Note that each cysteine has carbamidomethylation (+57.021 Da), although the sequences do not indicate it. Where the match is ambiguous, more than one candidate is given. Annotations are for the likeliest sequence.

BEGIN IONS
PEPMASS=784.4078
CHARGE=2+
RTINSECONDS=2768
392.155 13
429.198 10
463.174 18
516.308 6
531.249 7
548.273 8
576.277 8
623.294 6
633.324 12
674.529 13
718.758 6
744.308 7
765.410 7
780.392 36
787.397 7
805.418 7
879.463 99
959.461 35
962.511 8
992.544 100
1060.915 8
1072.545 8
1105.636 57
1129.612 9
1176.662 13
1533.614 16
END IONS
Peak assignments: 429.198: int. DEAL | 463.174: b4 | 548.273: a5 | 576.277: b5 | 633.324: y5 | 780.392: y6 | 879.463: y7 | 992.544: y8 | 1105.636: y9 | 1176.662: y10
Top hit: FDEALIVFDEITR
Confidence in the match: firm, 99%
Mods: none; Chemical formula: C72H110N16O23; Error: +5.1 ppm; Share of listed intensity explained: 69%; Backbone bonds with an ion: 6 of 12; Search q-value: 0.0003; Observed mass: 1566.801 Da; Residues the ladder does not order: F1-E3, D9-R13

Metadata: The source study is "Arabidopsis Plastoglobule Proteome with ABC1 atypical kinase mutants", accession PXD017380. The sample was prepared from Arabidopsis thaliana. Recorded for this sample: strain: Col-0; time: 2.5 weeks growth; medium: soil, 16 hour photoperiod. Protease used: trypsin. The mass spectrometer was Q Exactive.